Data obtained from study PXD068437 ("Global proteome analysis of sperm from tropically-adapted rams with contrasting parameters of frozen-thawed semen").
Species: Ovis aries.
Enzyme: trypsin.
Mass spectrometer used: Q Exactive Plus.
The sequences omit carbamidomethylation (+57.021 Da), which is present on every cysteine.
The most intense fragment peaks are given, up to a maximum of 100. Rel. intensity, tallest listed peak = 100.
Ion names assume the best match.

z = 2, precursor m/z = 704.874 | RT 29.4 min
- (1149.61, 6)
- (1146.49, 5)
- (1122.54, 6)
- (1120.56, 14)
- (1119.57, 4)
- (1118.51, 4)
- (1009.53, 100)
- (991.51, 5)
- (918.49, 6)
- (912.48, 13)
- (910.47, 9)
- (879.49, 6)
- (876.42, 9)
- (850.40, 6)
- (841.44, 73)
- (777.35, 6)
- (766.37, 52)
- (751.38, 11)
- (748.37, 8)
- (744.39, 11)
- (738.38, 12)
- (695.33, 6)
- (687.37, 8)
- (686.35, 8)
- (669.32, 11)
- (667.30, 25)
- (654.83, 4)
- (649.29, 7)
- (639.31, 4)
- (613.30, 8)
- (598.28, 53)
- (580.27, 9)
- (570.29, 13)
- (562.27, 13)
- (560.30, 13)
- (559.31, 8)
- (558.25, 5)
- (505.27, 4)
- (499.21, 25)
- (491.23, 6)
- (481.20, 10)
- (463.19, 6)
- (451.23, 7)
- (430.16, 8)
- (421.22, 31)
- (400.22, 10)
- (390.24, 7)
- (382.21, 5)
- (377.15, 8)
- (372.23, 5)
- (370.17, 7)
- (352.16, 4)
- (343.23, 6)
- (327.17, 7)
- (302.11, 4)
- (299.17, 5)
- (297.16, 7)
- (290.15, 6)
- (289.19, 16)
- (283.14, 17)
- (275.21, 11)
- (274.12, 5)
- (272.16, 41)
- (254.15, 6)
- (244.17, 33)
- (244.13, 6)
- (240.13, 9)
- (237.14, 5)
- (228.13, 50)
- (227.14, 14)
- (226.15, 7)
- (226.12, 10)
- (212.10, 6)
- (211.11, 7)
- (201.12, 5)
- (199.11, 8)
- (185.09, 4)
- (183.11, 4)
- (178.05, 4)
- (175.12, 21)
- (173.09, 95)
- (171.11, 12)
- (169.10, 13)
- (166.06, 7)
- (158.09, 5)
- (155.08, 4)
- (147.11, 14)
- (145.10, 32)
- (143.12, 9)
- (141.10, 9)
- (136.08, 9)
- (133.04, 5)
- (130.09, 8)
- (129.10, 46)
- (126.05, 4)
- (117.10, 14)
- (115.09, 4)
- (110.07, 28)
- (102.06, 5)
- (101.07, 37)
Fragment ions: {"147.11": "y1", "244.17": "y2", "343.23": "y3", "559.31": "y5", "687.37": "y7", "744.39": "y8", "841.44": "y9", "421.22": "y9²⁺", "912.48": "y10", "1009.53": "y11", "505.27": "y11²⁺", "173.09": "b2", "272.16": "b3", "400.22": "b4", "129.10": "y1-H2O", "130.09": "y1-NH3", "226.15": "y2-H2O", "227.14": "y2-NH3", "1119.57": "y12-H2O", "1120.56": "y12-NH3", "560.30": "y12-H2O²⁺", "155.08": "b2-H2O", "254.15": "b3-H2O", "382.21": "b4-H2O", "145.10": "a2", "372.23": "a4", "212.10": "internal PGG", "226.12": "internal APG", "283.14": "internal APGG", "297.16": "internal QPA", "299.17": "internal AVQ", "370.17": "internal PGGAS", "451.23": "internal PAPGGA", "499.21": "internal PGGASE", "101.07": "immonium Q", "102.06": "immonium E"}
Peptide call: TAVQPAPGGASEVPK (99%)
Calculated mass: 1407.7358 Da
Matched intensity: 53%
Bond coverage: 11 of 14
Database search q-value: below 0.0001
Protein: Uncharacterized protein (LOC101115659, A0AC11CN50)
Residues the ladder does not order: T1-A2, G9-A10, S11-E12